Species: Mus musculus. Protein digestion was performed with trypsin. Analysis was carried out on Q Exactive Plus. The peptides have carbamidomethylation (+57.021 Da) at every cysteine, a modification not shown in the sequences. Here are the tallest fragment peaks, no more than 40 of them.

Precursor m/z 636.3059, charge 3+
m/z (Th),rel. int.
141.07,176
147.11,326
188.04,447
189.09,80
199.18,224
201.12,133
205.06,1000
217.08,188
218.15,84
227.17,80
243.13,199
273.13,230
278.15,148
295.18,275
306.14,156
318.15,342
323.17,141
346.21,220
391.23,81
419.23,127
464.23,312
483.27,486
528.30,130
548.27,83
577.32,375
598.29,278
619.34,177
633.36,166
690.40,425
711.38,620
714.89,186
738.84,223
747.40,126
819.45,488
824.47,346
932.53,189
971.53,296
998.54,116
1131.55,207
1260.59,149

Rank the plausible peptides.
GM[Oxidation]LLSEECFILDHGAAK
Posterior probability: 99%
Not ruled out: none found

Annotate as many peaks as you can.
| m/z | ion |
|---|---|
| 141.07 | b2-CH4SO |
| 147.11 | y1 |
| 189.09 | internal SE-CO |
| 199.18 | internal LL-CO |
| 201.12 | y2-NH3 |
| 205.06 | b2 |
| 217.08 | internal SE |
| 218.15 | y2 |
| 227.17 | internal LL |
| 318.15 | b3 |
| 346.21 | y4 |
| 483.27 | y5 |
| 598.29 | y6 |
| 711.38 | y7 |
| 738.84 | y13²⁺ |
| 824.47 | y8 |
| 971.53 | y9 |
| 1131.55 | y10 |
| 1260.59 | y11 |